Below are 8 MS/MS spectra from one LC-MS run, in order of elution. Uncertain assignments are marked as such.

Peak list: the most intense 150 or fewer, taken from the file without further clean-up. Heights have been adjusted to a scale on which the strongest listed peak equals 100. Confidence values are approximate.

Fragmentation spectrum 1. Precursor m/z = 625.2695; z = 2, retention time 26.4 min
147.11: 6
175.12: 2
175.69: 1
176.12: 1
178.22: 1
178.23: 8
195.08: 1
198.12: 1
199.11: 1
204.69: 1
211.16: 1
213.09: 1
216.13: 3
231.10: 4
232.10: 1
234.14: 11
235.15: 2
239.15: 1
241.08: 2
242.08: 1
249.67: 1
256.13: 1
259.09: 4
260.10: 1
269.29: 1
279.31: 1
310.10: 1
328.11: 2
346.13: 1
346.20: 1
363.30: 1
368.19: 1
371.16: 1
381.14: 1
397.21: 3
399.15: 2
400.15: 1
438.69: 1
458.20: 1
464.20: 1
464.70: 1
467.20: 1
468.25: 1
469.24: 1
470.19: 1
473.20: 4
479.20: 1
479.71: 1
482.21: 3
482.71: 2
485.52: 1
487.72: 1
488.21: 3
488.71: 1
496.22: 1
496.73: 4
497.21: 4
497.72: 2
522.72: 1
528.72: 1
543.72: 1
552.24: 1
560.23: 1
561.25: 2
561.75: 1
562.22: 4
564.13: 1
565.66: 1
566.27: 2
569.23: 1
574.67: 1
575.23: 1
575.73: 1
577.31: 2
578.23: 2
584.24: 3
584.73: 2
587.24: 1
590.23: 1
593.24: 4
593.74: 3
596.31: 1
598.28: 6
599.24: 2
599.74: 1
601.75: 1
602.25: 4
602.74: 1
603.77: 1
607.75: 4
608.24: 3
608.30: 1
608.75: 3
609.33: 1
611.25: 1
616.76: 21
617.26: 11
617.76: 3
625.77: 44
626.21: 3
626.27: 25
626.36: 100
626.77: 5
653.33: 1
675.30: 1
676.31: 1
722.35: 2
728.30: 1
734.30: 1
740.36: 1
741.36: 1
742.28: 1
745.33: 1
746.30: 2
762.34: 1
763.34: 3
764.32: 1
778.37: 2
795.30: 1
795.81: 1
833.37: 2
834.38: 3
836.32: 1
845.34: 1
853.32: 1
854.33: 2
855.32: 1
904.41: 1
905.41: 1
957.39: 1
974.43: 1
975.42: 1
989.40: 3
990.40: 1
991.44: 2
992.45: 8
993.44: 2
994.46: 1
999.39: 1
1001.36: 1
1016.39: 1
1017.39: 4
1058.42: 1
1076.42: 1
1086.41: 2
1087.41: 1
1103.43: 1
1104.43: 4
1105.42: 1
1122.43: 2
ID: no confident match

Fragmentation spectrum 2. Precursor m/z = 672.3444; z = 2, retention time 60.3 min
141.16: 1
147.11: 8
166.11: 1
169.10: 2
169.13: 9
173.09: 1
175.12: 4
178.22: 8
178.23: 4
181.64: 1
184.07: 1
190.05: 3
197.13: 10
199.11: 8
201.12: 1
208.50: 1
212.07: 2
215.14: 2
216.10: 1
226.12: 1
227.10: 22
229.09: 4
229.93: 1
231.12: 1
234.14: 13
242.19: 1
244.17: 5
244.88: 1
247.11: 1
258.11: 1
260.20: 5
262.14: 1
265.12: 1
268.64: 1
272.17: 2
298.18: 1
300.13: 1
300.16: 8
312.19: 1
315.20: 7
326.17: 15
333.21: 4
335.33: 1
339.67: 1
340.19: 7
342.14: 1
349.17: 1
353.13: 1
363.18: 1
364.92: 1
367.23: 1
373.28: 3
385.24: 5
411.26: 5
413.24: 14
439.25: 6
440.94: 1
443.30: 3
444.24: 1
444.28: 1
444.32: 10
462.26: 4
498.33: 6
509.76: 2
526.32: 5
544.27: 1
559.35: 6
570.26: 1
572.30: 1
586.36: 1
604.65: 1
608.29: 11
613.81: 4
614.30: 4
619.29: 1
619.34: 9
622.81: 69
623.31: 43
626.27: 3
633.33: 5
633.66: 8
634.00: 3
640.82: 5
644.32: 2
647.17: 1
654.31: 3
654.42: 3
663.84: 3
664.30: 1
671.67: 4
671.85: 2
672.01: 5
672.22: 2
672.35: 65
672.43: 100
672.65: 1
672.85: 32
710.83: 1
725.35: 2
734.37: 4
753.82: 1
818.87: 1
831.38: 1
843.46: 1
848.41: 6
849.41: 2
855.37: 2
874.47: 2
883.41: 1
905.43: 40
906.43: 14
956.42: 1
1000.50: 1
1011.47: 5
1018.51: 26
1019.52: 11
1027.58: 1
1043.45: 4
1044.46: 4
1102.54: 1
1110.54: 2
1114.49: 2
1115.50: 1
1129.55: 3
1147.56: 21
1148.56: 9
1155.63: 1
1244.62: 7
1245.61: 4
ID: VPEIGNN[Deamidated]GTQVSK - almost certain
Modified residues: deamidation on N7; Error: +1.0 ppm; Taxon: Mus musculus
Peaks accounted for: 622.81 is y12 2+, 623.31 is y12 2+ isotope, 905.43 is y9, 1018.51 is y10, 227.10 is int. PE, 1147.56 is y11, 326.17 is b3, 906.43 is y9 isotope, 234.14 is y2, 1019.52 is y10 isotope, 197.13 is b2, 169.13 is a2, 619.34 is y6, 1148.56 is y11 isotope, 147.11 is y1, 300.16 is int. EIG, 199.11 is int. PE-CO, 315.20 is y3-H2O, 1244.62 is y12, 340.19 is int. PEI, 439.25 is b4, 848.41 is y8, 411.26 is a4, 1011.47 is b10, 333.21 is y3, 734.37 is y7, 614.30 is y12-NH3 2+, 1245.61 is y12 isotope, 613.81 is y12-H2O 2+, 626.27 is int. PEIGNN[Deamidated], 1129.55 is y11-H2O, 509.76 is y10 2+, 1110.54 is b11, 725.35 is b7, 849.41 is y8 isotope, 831.38 is y8-NH3, 883.41 is b9, 1000.50 is y10-H2O, 298.18 is a3, 444.24 is y4-NH3

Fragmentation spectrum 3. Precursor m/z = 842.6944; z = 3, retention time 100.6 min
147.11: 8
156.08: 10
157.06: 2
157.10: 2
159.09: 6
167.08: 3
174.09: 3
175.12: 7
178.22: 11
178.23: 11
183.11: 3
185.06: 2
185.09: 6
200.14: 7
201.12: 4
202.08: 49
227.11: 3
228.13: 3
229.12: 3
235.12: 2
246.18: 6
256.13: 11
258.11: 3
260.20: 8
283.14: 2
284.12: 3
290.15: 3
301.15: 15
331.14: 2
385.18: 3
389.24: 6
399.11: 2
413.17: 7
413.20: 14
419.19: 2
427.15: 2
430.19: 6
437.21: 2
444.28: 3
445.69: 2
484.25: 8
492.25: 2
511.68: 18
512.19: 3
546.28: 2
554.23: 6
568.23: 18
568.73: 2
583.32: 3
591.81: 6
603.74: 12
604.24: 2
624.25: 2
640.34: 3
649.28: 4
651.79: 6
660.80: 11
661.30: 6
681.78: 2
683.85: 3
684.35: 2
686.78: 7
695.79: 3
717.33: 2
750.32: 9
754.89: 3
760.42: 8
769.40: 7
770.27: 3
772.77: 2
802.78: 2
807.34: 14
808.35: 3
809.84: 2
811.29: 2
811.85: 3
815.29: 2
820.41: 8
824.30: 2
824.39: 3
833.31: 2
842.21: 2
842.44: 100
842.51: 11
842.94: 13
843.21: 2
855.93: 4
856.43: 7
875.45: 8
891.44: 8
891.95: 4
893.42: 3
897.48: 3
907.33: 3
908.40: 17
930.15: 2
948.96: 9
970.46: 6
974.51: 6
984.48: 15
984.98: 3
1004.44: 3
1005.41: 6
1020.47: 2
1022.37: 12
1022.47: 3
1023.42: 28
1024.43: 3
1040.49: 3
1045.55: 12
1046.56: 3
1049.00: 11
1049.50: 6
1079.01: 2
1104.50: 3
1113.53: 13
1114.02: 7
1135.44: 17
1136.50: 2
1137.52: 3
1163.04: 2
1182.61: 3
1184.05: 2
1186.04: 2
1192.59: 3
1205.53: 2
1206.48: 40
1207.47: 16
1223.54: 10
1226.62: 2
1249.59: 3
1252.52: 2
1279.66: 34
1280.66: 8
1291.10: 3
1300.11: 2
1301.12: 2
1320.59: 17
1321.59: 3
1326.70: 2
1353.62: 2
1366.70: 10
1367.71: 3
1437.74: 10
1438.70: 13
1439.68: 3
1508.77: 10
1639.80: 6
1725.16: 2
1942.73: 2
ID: DN[Ammonia-loss]GEFSHHDLAPSLDTGTTEEDR - more likely than not
Peaks accounted for: 1206.48 is b11, 1023.42 is y9, 511.68 is b9 2+, 568.23 is b10 2+, 908.40 is y8, 1320.59 is y12, 1135.44 is b10, 1207.47 is b11 isotope, 807.34 is y7, 413.20 is int. PSLD, 1022.37 is b9, 603.74 is b11 2+, 256.13 is int. APS, 660.80 is y12 2+, 1223.54 is y11, 750.32 is y6, 175.12 is y1, 686.78 is b13-H2O 2+, 1005.41 is y9-H2O, 651.79 is y12-H2O 2+, 661.30 is y12 2+ isotope, 649.28 is y5, 1024.43 is y9 isotope, 1321.59 is y12 isotope, 907.33 is b8, 695.79 is b13 2+, 770.27 is b7, 512.19 is b9 2+ isotope, 290.15 is y2, 568.73 is b10 2+ isotope, 809.84 is b15 2+, 604.24 is b11 2+ isotope, 1205.53 is y11-H2O, 399.11 is b4, 1136.50 is y10, 419.19 is y3, 185.06 is a2, 445.69 is y8-H2O 2+, 437.21 is int. HDLA

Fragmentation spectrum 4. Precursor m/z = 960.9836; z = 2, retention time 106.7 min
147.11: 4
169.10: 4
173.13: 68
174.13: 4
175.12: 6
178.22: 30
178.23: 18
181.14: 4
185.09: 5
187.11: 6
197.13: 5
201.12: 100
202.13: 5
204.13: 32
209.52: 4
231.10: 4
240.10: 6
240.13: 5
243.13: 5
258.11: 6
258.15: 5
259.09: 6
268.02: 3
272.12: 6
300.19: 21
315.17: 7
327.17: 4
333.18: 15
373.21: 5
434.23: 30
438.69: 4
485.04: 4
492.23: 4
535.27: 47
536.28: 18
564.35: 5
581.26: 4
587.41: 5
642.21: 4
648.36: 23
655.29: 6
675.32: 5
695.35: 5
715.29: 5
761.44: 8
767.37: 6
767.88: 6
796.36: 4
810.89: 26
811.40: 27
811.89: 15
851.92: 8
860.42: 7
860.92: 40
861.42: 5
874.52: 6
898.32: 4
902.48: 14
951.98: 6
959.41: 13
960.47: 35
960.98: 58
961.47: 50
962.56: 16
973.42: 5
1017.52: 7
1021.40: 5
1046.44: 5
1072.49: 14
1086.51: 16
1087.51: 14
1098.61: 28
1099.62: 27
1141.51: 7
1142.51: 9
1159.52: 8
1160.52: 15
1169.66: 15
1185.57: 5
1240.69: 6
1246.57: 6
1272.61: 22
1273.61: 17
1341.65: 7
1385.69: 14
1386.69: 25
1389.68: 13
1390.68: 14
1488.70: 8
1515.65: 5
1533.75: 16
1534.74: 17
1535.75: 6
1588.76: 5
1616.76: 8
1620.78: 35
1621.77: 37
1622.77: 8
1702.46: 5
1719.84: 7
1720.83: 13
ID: TVVSGSC[Methylthio]AAHSLLITTEGK picked at isotope +1 - almost certain
Modified residues: methylthio (MMTS) blocking on C7; Taxon: Mus musculus
Peaks accounted for: 201.12 is b2, 173.13 is a2, 535.27 is y5, 860.92 is y17 2+ isotope, 1621.77 is y16 isotope, 1620.78 is y16, 204.13 is y2, 434.23 is y4, 1098.61 is y10, 811.40 is y16 2+ isotope, 1099.62 is y10 isotope, 810.89 is y16 2+, 1386.69 is b14 isotope, 648.36 is y6, 1272.61 is b13, 300.19 is b3, 536.28 is y5 isotope, 1534.74 is y15 isotope, 1273.61 is b13 isotope, 1533.75 is y15, 333.18 is y3, 811.89 is y16 2+ 2nd isotope, 1160.52 is b12 isotope, 1169.66 is y11, 1385.69 is b14, 1390.68 is y13 isotope, 1389.68 is y13, 851.92 is y17-NH3 2+, 1622.77 is y16 2nd isotope, 761.44 is y7, 1159.52 is b12, 1141.51 is b12-H2O, 860.42 is y17 2+, 1719.84 is y17, 315.17 is y3-H2O, 1535.75 is y15 2nd isotope, 767.88 is y15 2+ isotope, 874.52 is y8, 1240.69 is y12, 187.11 is y2-NH3, 767.37 is y15 2+, 1046.44 is b11, 861.42 is y17 2+ 2nd isotope, 695.35 is y13 2+, 202.13 is b2 isotope, 147.11 is y1, 174.13 is a2 isotope, 231.10 is int. TE

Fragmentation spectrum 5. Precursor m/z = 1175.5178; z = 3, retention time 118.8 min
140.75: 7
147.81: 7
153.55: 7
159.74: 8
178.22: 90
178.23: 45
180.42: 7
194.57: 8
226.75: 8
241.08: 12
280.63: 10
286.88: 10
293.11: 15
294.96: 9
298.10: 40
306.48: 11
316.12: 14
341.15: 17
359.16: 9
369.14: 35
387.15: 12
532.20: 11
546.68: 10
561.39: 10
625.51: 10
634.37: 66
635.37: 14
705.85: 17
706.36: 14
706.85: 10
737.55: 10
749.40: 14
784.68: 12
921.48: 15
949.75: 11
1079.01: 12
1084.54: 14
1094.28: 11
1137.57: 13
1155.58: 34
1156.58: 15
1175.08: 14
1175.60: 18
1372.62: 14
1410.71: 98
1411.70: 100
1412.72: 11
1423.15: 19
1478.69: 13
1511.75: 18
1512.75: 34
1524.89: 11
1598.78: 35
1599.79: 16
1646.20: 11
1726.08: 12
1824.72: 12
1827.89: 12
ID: EEGAYETGSGGAEEEAEDLSTPSAAYTADSRPFK picked at isotope +2 - highly likely
Modified residues: none; Taxon: Mus musculus
Peaks accounted for: 1411.70 is y13 isotope, 1410.71 is y13, 634.37 is y5, 298.10 is b3-H2O, 1598.78 is y15, 369.14 is b4-H2O, 1155.58 is y10, 1512.75 is y14 isotope, 1511.75 is y14, 705.85 is y13 2+, 1599.79 is y15 isotope, 921.48 is y8, 293.11 is int. YE, 1156.58 is y10 isotope, 749.40 is y6, 635.37 is y5 isotope, 706.36 is y13 2+ isotope, 1084.54 is y9, 316.12 is b3, 1137.57 is y10-H2O, 387.15 is b4, 241.08 is b2-H2O, 532.20 is b5-H2O, 359.16 is a4

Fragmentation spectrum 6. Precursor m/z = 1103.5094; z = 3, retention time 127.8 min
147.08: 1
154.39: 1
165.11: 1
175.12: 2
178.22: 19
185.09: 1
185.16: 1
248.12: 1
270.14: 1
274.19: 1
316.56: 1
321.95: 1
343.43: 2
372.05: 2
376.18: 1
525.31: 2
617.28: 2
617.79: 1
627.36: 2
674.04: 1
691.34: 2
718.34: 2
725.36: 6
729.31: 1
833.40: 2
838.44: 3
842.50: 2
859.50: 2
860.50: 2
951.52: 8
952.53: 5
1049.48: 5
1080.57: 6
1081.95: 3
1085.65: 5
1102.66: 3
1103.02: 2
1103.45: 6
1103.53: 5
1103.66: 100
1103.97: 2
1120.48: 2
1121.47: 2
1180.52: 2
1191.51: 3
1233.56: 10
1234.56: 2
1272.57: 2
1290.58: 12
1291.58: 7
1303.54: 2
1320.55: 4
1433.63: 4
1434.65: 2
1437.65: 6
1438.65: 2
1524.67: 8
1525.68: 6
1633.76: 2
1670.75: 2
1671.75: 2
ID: LRENPDLIESEDGSDISFGPSSEDSVEEVR picked at isotope +1 - highly likely
Modified residues: none; Taxon: Mus musculus
Peaks accounted for: 1290.58 is y12, 1233.56 is y11, 1524.67 is y14, 951.52 is b8, 1291.58 is y12 isotope, 1525.68 is y14 isotope, 1080.57 is b9, 725.36 is b6, 1437.65 is y13, 1049.48 is y9, 952.53 is b8 isotope, 838.44 is b7, 1670.75 is b15, 1671.75 is b15 isotope, 1272.57 is y12-H2O, 833.40 is y7, 1438.65 is y13 isotope, 1234.56 is y11 isotope, 175.12 is y1, 617.28 is y11 2+, 274.19 is y2, 185.09 is int. PS

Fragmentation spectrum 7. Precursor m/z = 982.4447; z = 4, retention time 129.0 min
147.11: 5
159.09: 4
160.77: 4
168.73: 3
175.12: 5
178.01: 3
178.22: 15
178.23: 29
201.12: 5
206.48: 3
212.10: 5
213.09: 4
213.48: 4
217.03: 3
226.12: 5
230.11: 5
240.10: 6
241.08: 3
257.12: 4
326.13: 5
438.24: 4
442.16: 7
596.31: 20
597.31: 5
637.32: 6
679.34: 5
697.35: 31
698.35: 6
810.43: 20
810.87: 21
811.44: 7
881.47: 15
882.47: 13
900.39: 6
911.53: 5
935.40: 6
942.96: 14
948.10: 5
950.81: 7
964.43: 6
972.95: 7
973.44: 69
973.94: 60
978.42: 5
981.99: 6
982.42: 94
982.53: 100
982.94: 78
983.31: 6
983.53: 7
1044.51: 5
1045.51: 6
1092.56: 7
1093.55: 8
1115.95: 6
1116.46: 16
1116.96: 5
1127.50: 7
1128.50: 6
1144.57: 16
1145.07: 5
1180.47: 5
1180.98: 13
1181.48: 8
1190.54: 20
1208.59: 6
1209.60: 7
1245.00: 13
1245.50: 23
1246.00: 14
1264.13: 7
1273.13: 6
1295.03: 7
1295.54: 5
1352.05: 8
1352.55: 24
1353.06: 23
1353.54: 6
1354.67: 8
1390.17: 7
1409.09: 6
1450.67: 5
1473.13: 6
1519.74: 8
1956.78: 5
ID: KKGELMENDQDAM[Oxidation]EYSSEEEEVDLQTALTGYQTK picked at isotope +1 - about even; alternatively KKGELMEN[Deamidated]DQDAM[Oxidation]EYSSEEEEVDLQTALTGYQTK - less likely; alternatively KKGELM[Oxidation]ENDQDAMEYSSEEEEVDLQTALTGYQTK picked at isotope +1 - less likely; alternatively KKGELMENDQ[Deamidated]DAM[Oxidation]EYSSEEEEVDLQTALTGYQTK - less likely
Taxon: Mus musculus
Peaks accounted for, assuming the first: 697.35 is y6, 1352.55 is b23 2+ isotope, 1245.50 is b21 2+ isotope, 1353.06 is b23 2+ 2nd isotope, 810.43 is y7, 596.31 is y5, 1116.46 is b19 2+ isotope, 881.47 is y8, 1246.00 is b21 2+ 2nd isotope, 1245.00 is b21 2+, 1180.98 is b20 2+ isotope, 882.47 is y8 isotope, 1181.48 is b20 2+ 2nd isotope, 1093.55 is y10-NH3, 1352.05 is b23 2+, 811.44 is y7 isotope, 1092.56 is y10-H2O, 698.35 is y6 isotope, 1115.95 is b19 2+, 1045.51 is b9, 679.34 is y6-H2O, 147.11 is y1, 1116.96 is b19 2+ 2nd isotope, 597.31 is y5 isotope, 1180.47 is b20 2+

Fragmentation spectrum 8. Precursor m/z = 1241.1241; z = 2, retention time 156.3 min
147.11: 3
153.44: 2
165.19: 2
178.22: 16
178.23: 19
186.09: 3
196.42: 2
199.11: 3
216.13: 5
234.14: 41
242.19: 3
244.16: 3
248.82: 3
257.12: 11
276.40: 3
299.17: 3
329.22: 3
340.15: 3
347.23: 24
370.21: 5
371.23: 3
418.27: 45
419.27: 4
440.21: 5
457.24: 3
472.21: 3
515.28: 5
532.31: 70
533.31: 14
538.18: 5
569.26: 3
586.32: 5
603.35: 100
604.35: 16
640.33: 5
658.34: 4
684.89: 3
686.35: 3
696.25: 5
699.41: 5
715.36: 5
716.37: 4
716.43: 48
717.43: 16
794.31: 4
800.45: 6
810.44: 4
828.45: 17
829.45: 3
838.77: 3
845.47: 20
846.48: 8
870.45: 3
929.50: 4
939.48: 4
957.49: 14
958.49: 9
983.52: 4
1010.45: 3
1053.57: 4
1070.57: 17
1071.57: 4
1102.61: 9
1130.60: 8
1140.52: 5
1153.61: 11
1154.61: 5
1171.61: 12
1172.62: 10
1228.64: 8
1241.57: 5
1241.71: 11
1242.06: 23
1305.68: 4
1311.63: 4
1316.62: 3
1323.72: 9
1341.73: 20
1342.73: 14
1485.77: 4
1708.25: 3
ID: IKEEGTGIELTGIGSC[Methylthio]EIANALSK picked at isotope +2 - almost certain
Modified residues: methylthio (MMTS) blocking on C16; Taxon: Mus musculus
Peaks accounted for: 603.35 is y6, 532.31 is y5, 716.43 is y7, 418.27 is y4, 234.14 is y2, 347.23 is y3, 845.47 is y8, 1341.73 is b13, 1070.57 is b10, 828.45 is b8, 604.35 is y6 isotope, 717.43 is y7 isotope, 533.31 is y5 isotope, 957.49 is b9, 1342.73 is b13 isotope, 1171.61 is b11, 257.12 is int. ANA, 1153.61 is b11-H2O, 1172.62 is b11 isotope, 958.49 is b9 isotope, 1323.72 is b13-H2O, 1228.64 is b12, 846.48 is y8 isotope, 800.45 is a8, 370.21 is int. IANA, 699.41 is y7-NH3, 515.28 is y5-NH3, 216.13 is y2-H2O, 715.36 is b7, 586.32 is y6-NH3, 640.33 is b6-H2O, 1154.61 is b11-H2O isotope, 716.37 is b7 isotope, 939.48 is b9-H2O, 419.27 is y4 isotope, 929.50 is a9, 658.34 is b6, 810.44 is b8-H2O, 1071.57 is b10 isotope, 1485.77 is b15, 147.11 is y1, 829.45 is b8 isotope, 299.17 is int. IAN, 186.09 is int. AN, 242.19 is b2, 371.23 is b3, 329.22 is y3-H2O

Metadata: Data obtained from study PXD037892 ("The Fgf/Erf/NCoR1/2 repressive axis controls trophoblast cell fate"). Derived from Mus musculus. Conditions of this sample: strain: TSGFP trophoblast stem cell line; material: trophoblast stem cells; genotype: Tbl1x-3xFlag overexpression; treatment: PD0325901; dose: 3 µM; extract: anti-FLAG co-immunoprecipitation of nuclear extract, on-bead digest; method: Orbitrap Fusion Lumos. The digest was prepared with trypsin. Fragmentation = HCD.